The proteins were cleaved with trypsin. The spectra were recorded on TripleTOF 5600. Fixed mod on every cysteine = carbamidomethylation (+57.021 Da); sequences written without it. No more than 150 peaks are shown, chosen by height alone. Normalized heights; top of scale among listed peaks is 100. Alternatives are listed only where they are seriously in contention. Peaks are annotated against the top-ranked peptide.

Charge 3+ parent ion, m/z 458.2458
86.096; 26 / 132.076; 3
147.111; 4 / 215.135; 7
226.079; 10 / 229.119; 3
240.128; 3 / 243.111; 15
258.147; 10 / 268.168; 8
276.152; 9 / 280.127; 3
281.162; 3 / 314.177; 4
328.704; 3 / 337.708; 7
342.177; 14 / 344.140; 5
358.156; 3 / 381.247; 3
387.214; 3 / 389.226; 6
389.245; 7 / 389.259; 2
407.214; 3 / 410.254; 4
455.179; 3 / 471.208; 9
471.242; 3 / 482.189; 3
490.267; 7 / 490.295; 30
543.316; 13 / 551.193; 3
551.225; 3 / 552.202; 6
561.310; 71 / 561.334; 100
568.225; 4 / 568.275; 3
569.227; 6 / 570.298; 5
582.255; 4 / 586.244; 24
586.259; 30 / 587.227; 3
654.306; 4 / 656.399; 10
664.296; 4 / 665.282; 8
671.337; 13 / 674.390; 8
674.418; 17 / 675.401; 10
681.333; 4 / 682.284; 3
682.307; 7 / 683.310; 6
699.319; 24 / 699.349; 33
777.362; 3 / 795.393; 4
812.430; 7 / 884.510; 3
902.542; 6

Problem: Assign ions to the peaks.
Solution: {"86.096": "immonium L/I", "147.111": "y1", "226.079": "b2-NH3", "229.119": "int(VE)", "243.111": "b2", "258.147": "y2-H2O", "276.152": "y2", "281.162": "y5++", "314.177": "a3", "328.704": "y6-H2O++", "337.708": "y6++", "342.177": "b3", "389.245": "y3", "490.295": "y4", "543.316": "y5-H2O", "561.334": "y5", "568.225": "b5-H2O", "569.227": "b5-NH3", "586.244": "b5", "656.399": "y6-H2O", "671.337": "a6", "674.418": "y6", "681.333": "b6-H2O", "682.307": "b6-NH3", "699.319": "b6", "795.393": "b7-NH3", "812.430": "b7", "884.510": "y8-H2O"}

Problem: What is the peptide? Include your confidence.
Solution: NQVEDLLATLEK - very high

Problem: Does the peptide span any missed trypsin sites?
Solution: Zero missed sites.

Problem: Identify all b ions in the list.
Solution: b2, b3, b5, b6 and b7.

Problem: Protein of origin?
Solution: Nicastrin (NCSTN, Q92542), residues 392 to 403.